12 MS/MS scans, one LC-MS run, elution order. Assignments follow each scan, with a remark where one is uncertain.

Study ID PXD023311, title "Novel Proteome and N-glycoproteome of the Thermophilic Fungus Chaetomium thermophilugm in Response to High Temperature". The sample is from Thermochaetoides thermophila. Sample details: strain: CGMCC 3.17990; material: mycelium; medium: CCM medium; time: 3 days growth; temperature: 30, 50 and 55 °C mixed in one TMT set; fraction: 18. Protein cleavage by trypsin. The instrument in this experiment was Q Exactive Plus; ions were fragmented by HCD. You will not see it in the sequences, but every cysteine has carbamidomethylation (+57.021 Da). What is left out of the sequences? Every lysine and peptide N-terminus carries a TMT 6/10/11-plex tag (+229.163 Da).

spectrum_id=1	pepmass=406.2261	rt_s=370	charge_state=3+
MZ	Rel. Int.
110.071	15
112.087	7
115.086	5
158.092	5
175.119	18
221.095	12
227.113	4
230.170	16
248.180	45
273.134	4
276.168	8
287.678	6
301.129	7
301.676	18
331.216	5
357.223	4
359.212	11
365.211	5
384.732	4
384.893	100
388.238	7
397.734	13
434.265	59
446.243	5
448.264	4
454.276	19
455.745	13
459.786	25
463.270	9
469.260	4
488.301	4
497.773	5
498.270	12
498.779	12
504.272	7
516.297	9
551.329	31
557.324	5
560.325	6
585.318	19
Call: ESRPPVM[Oxidation]R
Confidence: highly likely, 90%
Elemental formula: C48[13C]4H90N15[15N]O15S | Share of listed intensity explained: 46% | Bond coverage: 5 of 7 | Species: Chaetomium thermophilum
Peak identities:
- 112.09: imm R-NH3
- 158.09: y1-NH3
- 175.12: y1
- 230.17: whole tag
- 301.68: b3++
- 331.22: a1
- 357.22: y3-CH4SO
- 359.21: b1
- 384.89: precursor-CH4SO+++
- 446.24: b2
- 448.26: b6++
- 454.28: y4-CH4SO
- 551.33: y5-CH4SO
- 585.32: b3-NH3

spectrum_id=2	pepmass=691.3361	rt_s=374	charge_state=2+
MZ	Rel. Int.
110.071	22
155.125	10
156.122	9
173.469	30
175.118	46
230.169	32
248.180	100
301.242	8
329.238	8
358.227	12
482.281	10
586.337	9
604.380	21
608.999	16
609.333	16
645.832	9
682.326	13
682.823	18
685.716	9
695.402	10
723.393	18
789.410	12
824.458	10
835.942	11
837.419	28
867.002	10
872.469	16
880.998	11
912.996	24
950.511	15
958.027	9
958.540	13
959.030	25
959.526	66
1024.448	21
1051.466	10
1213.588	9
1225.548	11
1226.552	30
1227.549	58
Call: QTNSGSSCVGR
Confidence: highly likely, 90%
Elemental formula: C50[13C]4H93N18[15N]O21S | Share of listed intensity explained: 19% | Bond coverage: 3 of 10 | Species: Chaetomium thermophilum
Peak identities:
- 175.12: y1
- 230.17: whole tag
- 358.23: b1
- 682.33: precursor-H2O++
- 682.82: precursor-NH3++
- 1024.45: y10
- 1051.47: b8

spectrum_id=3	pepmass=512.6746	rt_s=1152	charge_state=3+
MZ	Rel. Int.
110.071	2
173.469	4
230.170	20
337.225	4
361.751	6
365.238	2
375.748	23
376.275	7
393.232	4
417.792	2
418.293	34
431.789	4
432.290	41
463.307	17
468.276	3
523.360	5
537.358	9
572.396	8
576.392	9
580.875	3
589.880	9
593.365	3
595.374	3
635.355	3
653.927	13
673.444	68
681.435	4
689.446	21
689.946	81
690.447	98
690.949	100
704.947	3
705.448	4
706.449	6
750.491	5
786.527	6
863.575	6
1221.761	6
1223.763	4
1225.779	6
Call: YKIPLSK
Confidence: almost certain, 99%
Elemental formula: C65[13C]12H129N12[15N]3O16 | Share of listed intensity explained: 35% | Bond coverage: 6 of 6 | Species: Chaetomium thermophilum
Peak identities:
- 230.17: whole tag
- 337.23: y4++
- 365.24: a1
- 375.75: b2++
- 376.28: y1
- 393.23: b1
- 432.29: b3++
- 463.31: y2
- 537.36: b5++
- 572.40: y6++
- 576.39: y3
- 580.88: b6++
- 673.44: y4
- 750.49: b2
- 786.53: y5
- 863.58: b3

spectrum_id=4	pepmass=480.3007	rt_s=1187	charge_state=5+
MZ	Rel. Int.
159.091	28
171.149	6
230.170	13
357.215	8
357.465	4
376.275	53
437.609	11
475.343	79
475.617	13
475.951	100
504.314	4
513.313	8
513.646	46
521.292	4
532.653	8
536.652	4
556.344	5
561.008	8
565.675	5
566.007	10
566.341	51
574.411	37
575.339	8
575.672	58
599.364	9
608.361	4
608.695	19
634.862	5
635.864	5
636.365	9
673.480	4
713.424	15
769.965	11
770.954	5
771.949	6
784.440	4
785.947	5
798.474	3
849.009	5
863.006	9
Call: HNKKDDLWVVVK
Confidence: almost certain, 99%
Elemental formula: C100[13C]16H189N23[15N]4O26 | Share of listed intensity explained: 70% | Bond coverage: 7 of 11 | Species: Chaetomium thermophilum
Peak identities:
- 159.09: imm W
- 230.17: whole tag
- 376.28: y1
- 437.61: b5+++
- 475.34: y2
- 475.95: b6+++
- 513.65: b7+++
- 574.41: y3
- 575.67: b8+++
- 608.70: b9+++
- 673.48: y4
- 713.42: b6++
- 769.97: b7++
- 863.01: b8++

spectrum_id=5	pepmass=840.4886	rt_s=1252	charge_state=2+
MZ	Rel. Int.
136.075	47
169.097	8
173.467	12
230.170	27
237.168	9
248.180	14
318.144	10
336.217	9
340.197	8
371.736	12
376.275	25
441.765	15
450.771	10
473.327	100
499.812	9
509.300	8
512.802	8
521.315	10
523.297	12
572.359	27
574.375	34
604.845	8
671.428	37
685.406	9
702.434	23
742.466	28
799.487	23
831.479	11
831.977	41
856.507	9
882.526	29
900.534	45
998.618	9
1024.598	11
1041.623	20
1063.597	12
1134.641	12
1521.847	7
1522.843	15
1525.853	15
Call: LEIGREEFTK
Confidence: about even, 60%
Also possible: other (about even, 40%)
Peak identities:
- 230.17: whole tag
- 376.28: y1
- 604.85: y8++
- 831.48: precursor-H2O++
- 831.98: precursor-NH3++

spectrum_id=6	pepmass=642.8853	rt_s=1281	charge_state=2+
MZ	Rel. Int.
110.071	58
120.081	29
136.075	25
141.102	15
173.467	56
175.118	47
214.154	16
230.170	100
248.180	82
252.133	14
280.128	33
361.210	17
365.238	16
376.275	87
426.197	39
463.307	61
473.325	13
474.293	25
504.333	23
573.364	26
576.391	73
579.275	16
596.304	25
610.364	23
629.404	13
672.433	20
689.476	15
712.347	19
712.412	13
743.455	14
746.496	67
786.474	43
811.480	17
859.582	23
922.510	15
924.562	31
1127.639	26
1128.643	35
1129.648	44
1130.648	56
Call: MLVVNPVQR
Confidence: almost certain, 99%
Elemental formula: C54[13C]4H102N15[15N]O14S | Share of listed intensity explained: 25% | Bond coverage: 6 of 8 | Species: Chaetomium thermophilum
Peak identities:
- 175.12: y1
- 230.17: whole tag
- 361.21: b1
- 474.29: b2
- 573.36: b3
- 672.43: b4
- 712.41: y6
- 786.47: b5
- 811.48: y7
- 924.56: y8

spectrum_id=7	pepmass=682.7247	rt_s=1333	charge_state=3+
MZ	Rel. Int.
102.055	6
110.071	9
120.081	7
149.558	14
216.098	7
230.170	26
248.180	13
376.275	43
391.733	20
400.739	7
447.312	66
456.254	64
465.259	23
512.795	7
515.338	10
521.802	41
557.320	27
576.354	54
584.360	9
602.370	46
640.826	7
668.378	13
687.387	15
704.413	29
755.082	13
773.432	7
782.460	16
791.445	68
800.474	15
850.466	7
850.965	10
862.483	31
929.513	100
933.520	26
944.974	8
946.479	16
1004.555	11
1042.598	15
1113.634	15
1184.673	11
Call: LATSPTELAAASQEAK
Confidence: highly likely, 90%
Elemental formula: C83[13C]8H154N20[15N]2O30 | Share of listed intensity explained: 67% | Bond coverage: 12 of 15 | Species: Chaetomium thermophilum
Peak identities:
- 102.06: imm E
- 216.10: int. SQ
- 230.17: whole tag
- 376.28: y1
- 447.31: y2
- 515.34: b3
- 576.35: y3
- 584.36: b4-H2O
- 602.37: b4
- 687.39: y4-NH3
- 704.41: y4
- 773.43: y5-H2O
- 782.46: b6-H2O
- 791.45: y5
- 800.47: b6
- 862.48: y6
- 929.51: b7
- 933.52: y7
- 1004.56: y8
- 1042.60: b8
- 1113.63: b9
- 1184.67: b10

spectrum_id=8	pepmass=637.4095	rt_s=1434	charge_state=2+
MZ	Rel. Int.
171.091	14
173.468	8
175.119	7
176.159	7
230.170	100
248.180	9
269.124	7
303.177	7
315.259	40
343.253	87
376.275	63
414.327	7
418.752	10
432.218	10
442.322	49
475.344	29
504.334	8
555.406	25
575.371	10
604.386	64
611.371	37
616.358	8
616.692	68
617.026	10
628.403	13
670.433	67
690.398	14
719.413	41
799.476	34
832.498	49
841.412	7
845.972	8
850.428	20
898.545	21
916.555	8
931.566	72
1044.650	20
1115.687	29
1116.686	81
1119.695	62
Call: IVLDEVK
Confidence: almost certain, 99%
Elemental formula: C53[13C]8H106N10[15N]2O16 | Share of listed intensity explained: 62% | Bond coverage: 6 of 6 | Species: Chaetomium thermophilum
Peak identities:
- 230.17: whole tag
- 315.26: a1
- 343.25: b1
- 376.28: y1
- 414.33: a2
- 442.32: b2
- 475.34: y2
- 555.41: b3
- 604.39: y3
- 628.40: precursor-H2O++
- 670.43: b4
- 719.41: y4
- 799.48: b5
- 832.50: y5
- 898.55: b6
- 931.57: y6

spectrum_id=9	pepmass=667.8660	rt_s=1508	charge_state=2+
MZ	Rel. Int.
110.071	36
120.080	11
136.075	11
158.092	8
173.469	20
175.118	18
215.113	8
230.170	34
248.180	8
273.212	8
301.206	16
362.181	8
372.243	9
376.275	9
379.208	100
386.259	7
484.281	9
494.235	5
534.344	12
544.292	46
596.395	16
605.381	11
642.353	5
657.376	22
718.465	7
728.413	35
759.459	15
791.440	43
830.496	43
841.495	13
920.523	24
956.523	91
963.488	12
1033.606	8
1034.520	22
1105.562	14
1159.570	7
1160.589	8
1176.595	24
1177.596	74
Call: AAGDLALDFGR
Confidence: almost certain, 99%
Elemental formula: C56[13C]4H96N15[15N]O18 | Share of listed intensity explained: 58% | Bond coverage: 8 of 10 | Species: Chaetomium thermophilum
Peak identities:
- 120.08: imm F
- 158.09: y1-NH3
- 175.12: y1
- 215.11: y2-NH3
- 230.17: whole tag
- 273.21: a1
- 301.21: b1
- 362.18: y3-NH3
- 372.24: b2
- 379.21: y3
- 494.24: y4
- 544.29: b4
- 657.38: b5
- 728.41: b6
- 791.44: y7
- 841.50: b7
- 956.52: b8
- 963.49: y9
- 1034.52: y10

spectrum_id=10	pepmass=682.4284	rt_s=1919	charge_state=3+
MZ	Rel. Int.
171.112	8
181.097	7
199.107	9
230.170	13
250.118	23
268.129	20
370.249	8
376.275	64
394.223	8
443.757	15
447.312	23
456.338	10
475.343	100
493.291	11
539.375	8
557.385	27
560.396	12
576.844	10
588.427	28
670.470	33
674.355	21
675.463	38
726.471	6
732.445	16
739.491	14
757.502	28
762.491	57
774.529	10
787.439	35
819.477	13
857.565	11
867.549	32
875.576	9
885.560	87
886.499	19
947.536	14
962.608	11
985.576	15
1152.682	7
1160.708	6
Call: LLTLSQPTSLSSIVK
Confidence: highly likely, 90%
Elemental formula: C87[13C]8H167N19[15N]2O27 | Share of listed intensity explained: 68% | Bond coverage: 12 of 14 | Species: Chaetomium thermophilum
Peak identities:
- 171.11: int. PT-CO
- 181.10: int. PT-H2O
- 199.11: int. PT
- 230.17: whole tag
- 376.28: y1
- 456.34: b2
- 475.34: y2
- 539.38: b3-H2O
- 557.39: b3
- 588.43: y3
- 670.47: b4
- 675.46: y4
- 739.49: b5-H2O
- 757.50: b5
- 762.49: y5
- 857.57: y6-H2O
- 867.55: b6-H2O
- 875.58: y6
- 885.56: b6
- 962.61: y7
- 1152.68: b9-H2O
- 1160.71: y9

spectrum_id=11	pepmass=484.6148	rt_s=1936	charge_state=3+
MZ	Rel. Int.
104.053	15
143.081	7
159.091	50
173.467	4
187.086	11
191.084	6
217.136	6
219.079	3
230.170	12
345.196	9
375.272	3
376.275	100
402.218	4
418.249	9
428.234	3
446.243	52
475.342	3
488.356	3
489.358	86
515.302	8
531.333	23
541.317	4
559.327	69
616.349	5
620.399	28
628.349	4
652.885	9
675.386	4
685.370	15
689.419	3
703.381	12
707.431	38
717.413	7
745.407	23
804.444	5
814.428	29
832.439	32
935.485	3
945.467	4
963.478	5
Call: DTIWSMIK
Confidence: almost certain, 99%
Elemental formula: C61[13C]8H112N12[15N]2O17S | Share of listed intensity explained: 87% | Bond coverage: 7 of 7 | Species: Chaetomium thermophilum
Peak identities:
- 104.05: imm M
- 159.09: imm W
- 191.08: int. SM-CO
- 219.08: int. SM
- 230.17: whole tag
- 345.20: b1
- 376.28: y1
- 418.25: a2
- 428.23: b2-H2O
- 446.24: b2
- 489.36: y2
- 531.33: a3
- 541.32: b3-H2O
- 559.33: b3
- 620.40: y3
- 689.42: y4-H2O
- 707.43: y4
- 717.41: a4
- 745.41: b4
- 804.44: a5
- 814.43: b5-H2O
- 832.44: b5
- 935.49: a6
- 945.47: b6-H2O
- 963.48: b6

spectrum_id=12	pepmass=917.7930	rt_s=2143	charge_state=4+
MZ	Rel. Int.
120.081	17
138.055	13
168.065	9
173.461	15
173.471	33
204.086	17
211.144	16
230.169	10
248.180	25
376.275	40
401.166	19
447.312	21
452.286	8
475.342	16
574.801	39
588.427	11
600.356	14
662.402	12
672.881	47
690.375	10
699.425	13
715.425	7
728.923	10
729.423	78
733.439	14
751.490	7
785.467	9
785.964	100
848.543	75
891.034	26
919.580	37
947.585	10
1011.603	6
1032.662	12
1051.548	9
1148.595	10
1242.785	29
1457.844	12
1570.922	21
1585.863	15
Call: KEWAELEIIPIIQTPTSDLIAPYLVK
Confidence: almost certain, 99%
Elemental formula: C165[13C]12H286N33[15N]3O46 | Share of listed intensity explained: 61% | Bond coverage: 12 of 25 | Species: Chaetomium thermophilum
Peak identities:
- 211.14: int. IP
- 230.17: whole tag
- 376.28: y1
- 401.17: int. PTSD
- 452.29: int. PIIQ
- 475.34: y2
- 588.43: y3
- 672.88: b7++
- 729.42: b8++
- 751.49: y4
- 785.96: b9++
- 848.54: y5
- 891.03: b11++
- 919.58: y6
- 1011.60: b13++
- 1032.66: y7
- 1457.84: b8
- 1570.92: b9